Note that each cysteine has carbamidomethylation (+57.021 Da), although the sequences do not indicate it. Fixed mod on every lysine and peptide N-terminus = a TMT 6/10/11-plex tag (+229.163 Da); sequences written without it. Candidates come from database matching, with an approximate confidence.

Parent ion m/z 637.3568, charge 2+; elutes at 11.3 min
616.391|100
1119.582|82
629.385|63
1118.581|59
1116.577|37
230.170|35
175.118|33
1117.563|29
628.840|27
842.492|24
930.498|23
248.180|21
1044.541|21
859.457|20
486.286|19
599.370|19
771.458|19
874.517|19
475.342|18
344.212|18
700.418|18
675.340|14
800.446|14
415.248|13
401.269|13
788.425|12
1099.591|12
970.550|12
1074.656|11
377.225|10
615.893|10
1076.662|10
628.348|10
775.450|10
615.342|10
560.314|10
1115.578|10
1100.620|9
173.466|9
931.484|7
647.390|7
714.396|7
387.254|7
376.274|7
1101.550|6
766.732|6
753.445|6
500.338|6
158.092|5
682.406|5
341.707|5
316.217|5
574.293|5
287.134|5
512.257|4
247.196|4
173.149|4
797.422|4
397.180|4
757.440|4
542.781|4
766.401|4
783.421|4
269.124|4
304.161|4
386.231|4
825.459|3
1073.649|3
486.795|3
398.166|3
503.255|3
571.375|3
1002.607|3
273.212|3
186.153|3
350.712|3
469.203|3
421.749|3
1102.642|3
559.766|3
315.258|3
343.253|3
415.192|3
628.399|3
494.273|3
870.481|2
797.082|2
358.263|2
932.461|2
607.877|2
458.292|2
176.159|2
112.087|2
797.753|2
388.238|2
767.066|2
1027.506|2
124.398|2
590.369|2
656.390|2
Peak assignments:
- y1+ +R, 175.12
- y2+ +E, 304.16
- y4+ +AQ, 503.26
- y5+ +A, 574.29
- y6+ +T, 675.34
- y7+ +L, 788.43
- y8+ +A, 859.46
- y9+ +A, 930.50
- b1+ +N, 344.21
- b2+ +A, 415.25
- b3+ +A, 486.29
- b4+ +L, 599.37
- b5+ +T, 700.42
- b6+ +A, 771.46
- b7+ +A, 842.49
- b8+ +Q, 970.55
- b9+ +E, 1099.59
- y1-NH3+, 158.09
- y2-NH3+, 287.13
- y3-NH3+, 415.19
- b5-H2O+, 682.41
- b6-H2O+, 753.45
- b7-NH3+, 825.46
- a1+, 316.22
- a2+, 387.25
- a3+, 458.29
- a4+, 571.38
- precursor-H2O++, 628.35
- precursor-NH3++, 628.84
- R-NH3 immonium, 112.09
- tag ion, 230.17
Peptide: NAALTAAQER (almost certain)
Elemental formula: C50[13C]4H93N16[15N]O18; Theoretical neutral mass: 1272.6989 Da; Mass error: +0.1 ppm; Matched intensity: 34%; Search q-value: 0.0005; Protein: Pre-mRNA-splicing factor SYF2 (CTHT_0024880, G0S5N3); Residues: 75-84; Neutral mass: 1272.699 Da; Order not shown by the fragments: none

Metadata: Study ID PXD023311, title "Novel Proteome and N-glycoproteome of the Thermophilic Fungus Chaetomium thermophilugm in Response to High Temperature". Taxon: Thermochaetoides thermophila. Recorded for this sample: strain: CGMCC 3.17990; material: mycelium; medium: CCM medium; time: 3 days growth; temperature: 30, 50 and 55 °C mixed in one TMT set; fraction: 16. The protease used was trypsin. Recorded with HCD fragmentation (instrument: Q Exactive Plus).